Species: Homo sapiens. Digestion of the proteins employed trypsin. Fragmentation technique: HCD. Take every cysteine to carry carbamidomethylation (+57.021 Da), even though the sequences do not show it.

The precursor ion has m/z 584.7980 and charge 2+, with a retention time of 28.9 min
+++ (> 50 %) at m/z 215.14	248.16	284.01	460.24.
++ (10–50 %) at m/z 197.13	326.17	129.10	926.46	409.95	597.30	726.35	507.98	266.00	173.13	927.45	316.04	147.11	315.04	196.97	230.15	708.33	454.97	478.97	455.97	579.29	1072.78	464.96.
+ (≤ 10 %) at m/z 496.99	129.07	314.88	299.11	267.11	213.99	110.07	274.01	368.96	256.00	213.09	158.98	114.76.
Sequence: EITVEHPDTK
Probability correct: 0.99
Mods: none
Mass error: +3.7 ppm
Taxon: Homo sapiens
Neutral mass: 1167.581 Da
What each peak is:
215.14	a2
248.16	y2
460.24	y4
326.17	b3-18
129.10	y1-18
926.46	y8
597.30	y5
726.35	y6
147.11	y1
230.15	y2-18
708.33	y6-18
579.29	y5-18
267.11	int EH
110.07	immonium H
213.09	int PD